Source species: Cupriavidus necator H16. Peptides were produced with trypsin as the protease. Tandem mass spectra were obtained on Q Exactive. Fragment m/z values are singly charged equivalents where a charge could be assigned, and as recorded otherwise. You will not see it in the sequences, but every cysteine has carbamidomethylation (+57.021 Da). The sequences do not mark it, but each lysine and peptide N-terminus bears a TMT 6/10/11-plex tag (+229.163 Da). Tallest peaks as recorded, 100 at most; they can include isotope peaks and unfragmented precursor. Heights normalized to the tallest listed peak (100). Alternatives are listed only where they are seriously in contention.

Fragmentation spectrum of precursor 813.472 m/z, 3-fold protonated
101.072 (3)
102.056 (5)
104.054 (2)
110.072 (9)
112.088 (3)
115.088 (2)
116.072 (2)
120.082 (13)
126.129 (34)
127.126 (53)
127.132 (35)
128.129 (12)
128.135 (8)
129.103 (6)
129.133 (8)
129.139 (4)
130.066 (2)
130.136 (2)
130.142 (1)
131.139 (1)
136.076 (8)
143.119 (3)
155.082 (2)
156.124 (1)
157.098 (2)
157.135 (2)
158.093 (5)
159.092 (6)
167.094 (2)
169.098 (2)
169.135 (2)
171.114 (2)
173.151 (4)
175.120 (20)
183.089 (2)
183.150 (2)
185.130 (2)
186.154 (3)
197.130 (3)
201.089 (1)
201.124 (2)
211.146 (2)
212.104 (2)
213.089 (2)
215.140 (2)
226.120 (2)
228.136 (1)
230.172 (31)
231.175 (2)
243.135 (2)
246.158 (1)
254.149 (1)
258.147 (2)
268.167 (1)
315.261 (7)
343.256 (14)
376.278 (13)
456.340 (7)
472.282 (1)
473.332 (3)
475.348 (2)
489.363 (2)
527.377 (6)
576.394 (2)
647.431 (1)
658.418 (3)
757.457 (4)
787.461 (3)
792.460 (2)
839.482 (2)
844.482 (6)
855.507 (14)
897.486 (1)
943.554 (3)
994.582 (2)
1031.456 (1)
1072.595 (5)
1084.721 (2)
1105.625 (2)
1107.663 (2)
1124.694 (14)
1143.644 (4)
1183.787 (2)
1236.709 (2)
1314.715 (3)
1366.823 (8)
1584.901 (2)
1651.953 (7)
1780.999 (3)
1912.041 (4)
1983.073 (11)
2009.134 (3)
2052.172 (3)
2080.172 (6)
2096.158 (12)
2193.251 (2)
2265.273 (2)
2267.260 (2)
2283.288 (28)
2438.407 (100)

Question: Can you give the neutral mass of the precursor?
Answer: 2437.394 Da, calculated as (m/z − 1.00728) × 3.

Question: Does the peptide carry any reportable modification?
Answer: Nope.

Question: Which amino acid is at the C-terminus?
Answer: Arginine, i.e. R.

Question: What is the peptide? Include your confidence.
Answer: LLAMEGVELEIRPGALSAIAR
Conf.: high

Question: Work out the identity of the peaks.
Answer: 102.056 is immonium E | 104.054 is immonium M | 112.088 is immonium R-NH3 | 126.129 is tag reporter | 127.126 is tag reporter | 127.132 is tag reporter | 128.129 is tag reporter | 128.135 is tag reporter | 129.133 is tag reporter | 129.139 is tag reporter | 130.136 is tag reporter | 130.142 is tag reporter | 131.139 is tag reporter | 158.093 is y1-NH3 | 175.120 is y1 | 226.120 is internal PGA | 230.172 is whole tag | 231.175 is whole tag 13C | 246.158 is y2 | 315.261 is a1 | 343.256 is b1 | 456.340 is b2 | 527.377 is b3 | 658.418 is b4 | 787.461 is b5 | 792.460 is b12²⁺ | 844.482 is b6 | 855.507 is y9 | 943.554 is b7 | 994.582 is y10-NH3 | 1072.595 is b8 | 1107.663 is y11-NH3 | 1124.694 is y11 | 1236.709 is y12-NH3 | 1314.715 is b10 | 1366.823 is y13 | 1651.953 is y16 | 1780.999 is y17 | 1912.041 is y18 | 1983.073 is y19 | 2009.134 is b17 | 2052.172 is a18 | 2080.172 is b18 | 2096.158 is y20 | 2193.251 is b19 | 2438.407 is p

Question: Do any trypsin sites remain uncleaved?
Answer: Zero missed sites.

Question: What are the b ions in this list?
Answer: b1, b2, b3, b4, b5, b6, b7, b8, b10, b12, b17, b18 and b19.

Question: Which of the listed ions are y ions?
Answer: y1, y2, y9, y11, y13, y16, y17, y18, y19 and y20.